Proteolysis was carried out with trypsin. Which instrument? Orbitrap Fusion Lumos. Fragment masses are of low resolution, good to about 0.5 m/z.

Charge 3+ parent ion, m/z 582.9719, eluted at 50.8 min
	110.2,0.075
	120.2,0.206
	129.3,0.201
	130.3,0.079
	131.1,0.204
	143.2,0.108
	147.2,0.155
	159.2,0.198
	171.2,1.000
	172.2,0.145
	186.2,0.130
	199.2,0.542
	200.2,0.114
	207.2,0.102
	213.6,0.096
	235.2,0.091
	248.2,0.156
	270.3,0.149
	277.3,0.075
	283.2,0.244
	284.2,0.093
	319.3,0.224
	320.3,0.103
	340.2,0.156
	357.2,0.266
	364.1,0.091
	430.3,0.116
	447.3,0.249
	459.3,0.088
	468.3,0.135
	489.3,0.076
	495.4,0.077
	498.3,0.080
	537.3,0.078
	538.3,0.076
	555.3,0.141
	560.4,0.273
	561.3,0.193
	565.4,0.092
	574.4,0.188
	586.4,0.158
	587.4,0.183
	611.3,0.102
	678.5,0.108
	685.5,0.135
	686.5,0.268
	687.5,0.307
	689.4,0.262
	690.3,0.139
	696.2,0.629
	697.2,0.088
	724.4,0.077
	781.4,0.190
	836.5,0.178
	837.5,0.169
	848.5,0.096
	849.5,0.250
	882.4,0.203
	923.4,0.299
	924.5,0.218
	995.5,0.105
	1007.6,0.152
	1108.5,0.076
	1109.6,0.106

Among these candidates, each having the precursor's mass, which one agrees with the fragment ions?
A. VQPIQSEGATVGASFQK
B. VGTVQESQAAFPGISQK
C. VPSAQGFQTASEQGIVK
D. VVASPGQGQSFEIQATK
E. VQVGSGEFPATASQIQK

The answer is D.

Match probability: 99%
Annotation:
- imm. F, 120.2
- y1, 147.2
- a2, 171.2
- b2, 199.2
- y2, 248.2
- b3, 270.3
- y3, 319.3
- b4, 357.2
- y4-NH3, 430.3
- y4, 447.3
- y5, 560.4
- y6, 689.4
- y6 iso1, 690.3
- y13 2+, 696.2
- y7, 836.5
- y8, 923.4
- y8 iso1, 924.5
- y10, 1108.5